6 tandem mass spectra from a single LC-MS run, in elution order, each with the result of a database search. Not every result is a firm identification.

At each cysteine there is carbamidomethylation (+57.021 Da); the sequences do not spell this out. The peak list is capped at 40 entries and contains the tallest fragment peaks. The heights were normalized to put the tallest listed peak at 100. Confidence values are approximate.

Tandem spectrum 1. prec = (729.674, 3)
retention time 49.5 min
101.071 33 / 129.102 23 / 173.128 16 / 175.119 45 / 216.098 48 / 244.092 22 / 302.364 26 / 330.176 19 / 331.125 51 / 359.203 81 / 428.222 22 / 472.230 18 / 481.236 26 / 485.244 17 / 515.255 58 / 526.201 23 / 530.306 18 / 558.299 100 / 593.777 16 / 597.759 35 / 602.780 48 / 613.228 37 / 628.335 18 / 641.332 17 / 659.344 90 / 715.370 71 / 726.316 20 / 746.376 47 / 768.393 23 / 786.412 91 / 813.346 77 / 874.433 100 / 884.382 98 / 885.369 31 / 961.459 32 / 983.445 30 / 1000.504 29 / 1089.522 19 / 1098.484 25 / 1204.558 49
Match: RQSSVTSQSQDVASLSS[+79.9663]PSR - highly likely, 90%; else RQSSVTSQSQDVASLSSPS[+79.9663]R - less likely, 5%
The doubt is over which residue is modified.
Precursor neutral mass: 2186.000 Da
Fragment annotation for the leading candidate: 101.071 -> imm Q, 175.119 -> y1, 216.098 -> internal-QS, 244.092 -> internal-QD, 330.176 -> b6++, 331.125 -> internal-SQD, 359.203 -> y3, 428.222 -> y4-H3PO4, 472.230 -> b9-H2O++, 481.236 -> b9++, 515.255 -> y5-H3PO4, 526.201 -> y4, 530.306 -> a5, 558.299 -> b5, 593.777 -> b11-H2O++, 602.780 -> b11++, 613.228 -> y5, 628.335 -> y6-H3PO4, 641.332 -> b6-H2O, 659.344 -> b6, 715.370 -> y7-H3PO4, 726.316 -> y6, 746.376 -> b7, 786.412 -> y8-H3PO4, 813.346 -> y7, 874.433 -> b8, 884.382 -> y8, 961.459 -> b9, 983.445 -> y9, 1000.504 -> y10-H3PO4, 1089.522 -> b10, 1098.484 -> y10, 1204.558 -> b11

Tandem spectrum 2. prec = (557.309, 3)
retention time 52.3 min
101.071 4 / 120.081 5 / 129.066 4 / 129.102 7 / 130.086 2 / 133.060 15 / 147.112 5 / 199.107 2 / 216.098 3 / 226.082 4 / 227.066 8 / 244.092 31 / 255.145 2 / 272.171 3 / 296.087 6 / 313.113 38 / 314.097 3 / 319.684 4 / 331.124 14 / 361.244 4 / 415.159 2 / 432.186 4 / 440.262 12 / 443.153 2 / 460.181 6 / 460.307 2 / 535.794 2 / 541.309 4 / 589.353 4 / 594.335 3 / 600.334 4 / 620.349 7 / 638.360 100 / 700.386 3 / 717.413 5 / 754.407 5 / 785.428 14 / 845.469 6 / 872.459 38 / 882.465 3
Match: KTLQEPGAGAQEVTLK - highly likely, 90%
Organism: Mus musculus; Precursor neutral mass: 1668.905 Da
Fragment annotation: 101.071 -> imm Q, 129.102 -> y1-H2O, 130.086 -> y1-NH3, 147.112 -> y1, 361.244 -> y3, 460.307 -> y4, 535.794 -> y11++, 589.353 -> y5, 600.334 -> b5, 700.386 -> y6-NH3, 717.413 -> y6, 754.407 -> b7, 845.469 -> y8, 882.465 -> b9

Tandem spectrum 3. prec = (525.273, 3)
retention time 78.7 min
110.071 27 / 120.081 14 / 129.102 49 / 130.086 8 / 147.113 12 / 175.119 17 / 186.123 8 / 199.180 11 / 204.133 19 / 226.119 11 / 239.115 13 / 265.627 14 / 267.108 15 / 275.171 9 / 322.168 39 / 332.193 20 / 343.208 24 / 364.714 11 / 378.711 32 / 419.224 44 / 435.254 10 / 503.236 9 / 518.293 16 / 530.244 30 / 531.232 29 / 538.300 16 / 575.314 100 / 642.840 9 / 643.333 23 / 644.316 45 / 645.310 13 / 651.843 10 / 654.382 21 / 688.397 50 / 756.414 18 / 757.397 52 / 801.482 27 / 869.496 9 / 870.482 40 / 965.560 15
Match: N[+0.9840]GVEEIKQHPFFK - more likely than not, 80%
Precursor neutral mass: 1572.797 Da
Fragment annotation: 110.071 -> imm H, 120.081 -> imm F, 129.102 -> y1-H2O, 130.086 -> y1-NH3, 147.113 -> y1, 538.300 -> y4, 642.840 -> y10-H2O++, 643.333 -> y10-NH3++, 651.843 -> y10++

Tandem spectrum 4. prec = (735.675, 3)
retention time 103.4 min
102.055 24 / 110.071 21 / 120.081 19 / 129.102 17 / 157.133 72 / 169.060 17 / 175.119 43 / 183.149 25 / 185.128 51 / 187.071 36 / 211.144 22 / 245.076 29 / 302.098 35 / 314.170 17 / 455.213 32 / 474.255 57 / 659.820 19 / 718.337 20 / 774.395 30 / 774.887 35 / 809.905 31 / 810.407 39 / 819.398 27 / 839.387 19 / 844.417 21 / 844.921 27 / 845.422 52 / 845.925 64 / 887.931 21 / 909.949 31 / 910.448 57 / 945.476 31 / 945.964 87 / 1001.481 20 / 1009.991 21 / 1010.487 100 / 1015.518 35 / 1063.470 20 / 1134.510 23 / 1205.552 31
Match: [+27.9949]-SADESGQALLAASHYASDEVR - more likely than not, 75%; else S[+27.9949]ADESGQALLAASHYASDEVR - less likely, 15%
The doubt is over which residue is modified.
Organism: Mus musculus; Precursor neutral mass: 2204.003 Da
Fragment annotation for the leading candidate: 102.055 -> imm E, 110.071 -> imm H, 169.060 -> b2-H2O, 175.119 -> y1, 187.071 -> b2, 302.098 -> b3, 659.820 -> y12++, 839.387 -> y7, 844.417 -> y16++, 844.921 -> y16++ isotope, 845.422 -> y16++ 2nd isotope, 845.925 -> y16++ 3rd isotope, 887.931 -> y17++, 1063.470 -> y9, 1134.510 -> y10, 1205.552 -> y11

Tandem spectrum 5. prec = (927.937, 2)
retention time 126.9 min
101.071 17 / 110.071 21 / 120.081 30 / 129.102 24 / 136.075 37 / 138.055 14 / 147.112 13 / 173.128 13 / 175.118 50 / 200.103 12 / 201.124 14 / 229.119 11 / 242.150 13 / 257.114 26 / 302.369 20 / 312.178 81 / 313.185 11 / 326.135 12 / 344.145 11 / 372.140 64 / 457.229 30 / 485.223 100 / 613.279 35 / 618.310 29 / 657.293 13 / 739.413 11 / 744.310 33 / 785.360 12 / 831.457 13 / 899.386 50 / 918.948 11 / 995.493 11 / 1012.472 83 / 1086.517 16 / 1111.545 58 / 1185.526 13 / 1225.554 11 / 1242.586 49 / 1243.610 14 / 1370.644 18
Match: [+27.9949]-IDDLQMVLNQTEDHR - highly likely, 90%
Precursor neutral mass: 1853.859 Da
Fragment annotation: 101.071 -> imm Q, 110.071 -> imm H, 175.118 -> y1, 229.119 -> a2, 242.150 -> internal-LQ, 257.114 -> b2, 312.178 -> y2, 313.185 -> y2 isotope, 344.145 -> a3, 372.140 -> b3, 457.229 -> a4, 485.223 -> b4, 613.279 -> b5, 657.293 -> y5, 744.310 -> b6, 785.360 -> y6, 899.386 -> y7, 1012.472 -> y8, 1111.545 -> y9, 1225.554 -> y10-NH3, 1242.586 -> y10, 1243.610 -> y10 isotope, 1370.644 -> y11

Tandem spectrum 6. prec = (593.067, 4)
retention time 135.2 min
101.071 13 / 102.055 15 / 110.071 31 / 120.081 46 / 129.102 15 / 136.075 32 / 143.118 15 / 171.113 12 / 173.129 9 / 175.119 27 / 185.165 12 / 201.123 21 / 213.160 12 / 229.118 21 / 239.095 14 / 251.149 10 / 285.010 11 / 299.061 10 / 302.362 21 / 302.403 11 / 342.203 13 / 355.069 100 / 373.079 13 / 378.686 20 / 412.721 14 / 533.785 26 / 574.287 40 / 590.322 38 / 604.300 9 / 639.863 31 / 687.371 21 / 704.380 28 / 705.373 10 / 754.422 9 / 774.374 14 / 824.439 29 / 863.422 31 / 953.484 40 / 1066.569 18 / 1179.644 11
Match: KFDVNTSAVQ[+0.9840]VLIEHIGNLDR - about even, 40%
Precursor neutral mass: 2368.239 Da
Fragment annotation: 102.055 -> imm E, 110.071 -> imm H, 120.081 -> imm F, 143.118 -> internal-AV-CO, 171.113 -> internal-AV, 175.119 -> y1, 185.165 -> internal-VL-CO, 201.123 -> internal-VQ[+0.9840]-CO, 213.160 -> internal-VL, 229.118 -> internal-VQ[+0.9840], 251.149 -> internal-HI, 342.203 -> internal-Q[+0.9840]VL, 412.721 -> y7++, 533.785 -> y9++, 574.287 -> y5, 590.322 -> y10++, 604.300 -> b5, 639.863 -> y11++, 687.371 -> y6, 704.380 -> y12++, 705.373 -> b6, 774.374 -> b7-H2O, 824.439 -> y7, 863.422 -> b8, 953.484 -> y8, 1066.569 -> y9, 1179.644 -> y10

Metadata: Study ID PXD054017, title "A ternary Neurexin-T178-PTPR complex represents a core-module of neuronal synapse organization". Species listed for the study: Mus musculus and Rattus norvegicus. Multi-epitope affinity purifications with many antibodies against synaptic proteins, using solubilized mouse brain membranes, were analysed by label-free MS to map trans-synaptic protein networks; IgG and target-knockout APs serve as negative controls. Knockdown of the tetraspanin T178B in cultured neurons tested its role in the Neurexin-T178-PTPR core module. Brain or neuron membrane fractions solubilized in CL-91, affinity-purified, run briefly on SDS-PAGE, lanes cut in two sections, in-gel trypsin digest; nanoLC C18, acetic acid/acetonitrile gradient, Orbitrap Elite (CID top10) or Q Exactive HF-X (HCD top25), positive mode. Recorded for this sample: material: brain membrane fraction; treatment: none (input membranes); method: Q Exactive HF-X, HCD top25. For digestion, trypsin was used. Acquired with HCD fragmentation.